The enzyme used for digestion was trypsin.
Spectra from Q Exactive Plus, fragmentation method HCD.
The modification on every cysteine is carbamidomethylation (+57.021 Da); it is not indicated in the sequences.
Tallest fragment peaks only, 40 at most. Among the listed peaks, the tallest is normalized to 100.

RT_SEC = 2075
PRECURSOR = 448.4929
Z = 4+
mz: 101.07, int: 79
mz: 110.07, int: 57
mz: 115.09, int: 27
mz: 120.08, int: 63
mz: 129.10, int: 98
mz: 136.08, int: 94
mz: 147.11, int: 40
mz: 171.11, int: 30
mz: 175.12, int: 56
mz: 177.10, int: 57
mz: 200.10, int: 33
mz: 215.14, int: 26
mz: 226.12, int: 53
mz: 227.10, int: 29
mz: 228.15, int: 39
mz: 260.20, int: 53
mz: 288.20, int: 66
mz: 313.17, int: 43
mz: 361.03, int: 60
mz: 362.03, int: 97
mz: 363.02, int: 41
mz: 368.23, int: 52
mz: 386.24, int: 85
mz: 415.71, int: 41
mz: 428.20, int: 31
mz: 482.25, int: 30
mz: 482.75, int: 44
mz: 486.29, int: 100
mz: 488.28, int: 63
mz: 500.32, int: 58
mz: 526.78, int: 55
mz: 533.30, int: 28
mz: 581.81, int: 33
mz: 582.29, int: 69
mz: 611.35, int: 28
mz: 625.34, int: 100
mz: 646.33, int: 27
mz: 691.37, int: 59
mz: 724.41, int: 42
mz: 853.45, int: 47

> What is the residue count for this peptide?
Residues: 16.

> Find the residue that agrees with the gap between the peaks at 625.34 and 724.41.
The match is valine (V): gap 99.07, residue mass 99.07.

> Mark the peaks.
175.12 → y1 +R
288.20 → y2 +I
488.28 → y4 +AE
625.34 → y5 +H
313.17 → y5(2+)
724.41 → y6 +V
853.45 → y7 +E
526.78 → y9(2+) +AQ
386.24 → b4
611.35 → b6 +PQ
482.25 → y8-H2O(2+)
482.75 → y8-NH3(2+)
581.81 → y10-H2O(2+)
582.29 → y10-NH3(2+)
646.33 → y11-NH3(2+)
368.23 → b4-H2O
171.11 → int. VA
200.10 → int. QA
226.12 → int. PQ
101.07 → Imm-Q
110.07 → Imm-H

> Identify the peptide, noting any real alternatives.
KVASPQQAQEVHAEIR
Confidence: very strong, 99%

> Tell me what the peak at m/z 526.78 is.
m/z 526.78 corresponds to y9(2+), i.e. the last 9 residues (AQEVHAEIR), charge 2+.

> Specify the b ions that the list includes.
b4 and b6.

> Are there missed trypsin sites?
1; cleavage was missed after K1.

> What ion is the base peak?
The peak at m/z 625.34 is assigned to y5, which represents the last 5 residues (HAEIR), charge 1+.